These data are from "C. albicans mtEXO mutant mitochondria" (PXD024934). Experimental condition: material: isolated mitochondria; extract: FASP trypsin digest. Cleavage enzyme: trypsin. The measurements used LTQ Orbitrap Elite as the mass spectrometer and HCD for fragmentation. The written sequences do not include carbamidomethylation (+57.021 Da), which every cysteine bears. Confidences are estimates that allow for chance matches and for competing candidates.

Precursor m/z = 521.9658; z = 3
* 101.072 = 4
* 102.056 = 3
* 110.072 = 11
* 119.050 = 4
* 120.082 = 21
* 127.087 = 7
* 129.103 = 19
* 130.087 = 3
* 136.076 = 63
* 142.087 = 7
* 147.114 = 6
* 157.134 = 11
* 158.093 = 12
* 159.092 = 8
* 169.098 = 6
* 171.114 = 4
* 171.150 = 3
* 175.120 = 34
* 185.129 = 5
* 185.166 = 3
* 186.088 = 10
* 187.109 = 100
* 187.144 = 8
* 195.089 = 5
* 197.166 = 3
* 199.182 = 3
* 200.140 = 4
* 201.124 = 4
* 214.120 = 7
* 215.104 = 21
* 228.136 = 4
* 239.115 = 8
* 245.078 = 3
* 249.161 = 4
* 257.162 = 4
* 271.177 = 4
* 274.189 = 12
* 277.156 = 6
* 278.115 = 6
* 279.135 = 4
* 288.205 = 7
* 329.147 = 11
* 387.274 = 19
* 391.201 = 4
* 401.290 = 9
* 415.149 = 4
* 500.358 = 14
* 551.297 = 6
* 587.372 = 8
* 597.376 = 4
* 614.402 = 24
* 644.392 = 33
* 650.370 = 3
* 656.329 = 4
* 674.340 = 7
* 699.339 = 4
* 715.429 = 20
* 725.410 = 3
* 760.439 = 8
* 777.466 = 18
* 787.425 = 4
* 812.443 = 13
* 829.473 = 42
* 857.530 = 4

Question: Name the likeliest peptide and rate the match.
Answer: LKDESTIYNLIVR
ID confidence: 99%
Not ruled out: none in contention

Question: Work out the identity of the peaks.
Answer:
  102.056 immonium E
  136.076 immonium Y
  158.093 y1-NH3
  175.120 y1
  257.162 y2-NH3
  274.189 y2
  387.274 y3
  391.201 int(IYN)
  500.358 y4
  597.376 y5-NH3
  614.402 y5
  656.329 b6-H2O
  674.340 b6
  760.439 y6-NH3
  777.466 y6
  787.425 b7
Looks chimeric with: DVNAGWLIR (2+, m/z 522.29): b2 215.104, y2 288.205, b3 329.147, y3 401.290, y4 587.372, y5 644.392, y6 715.429, y7 829.473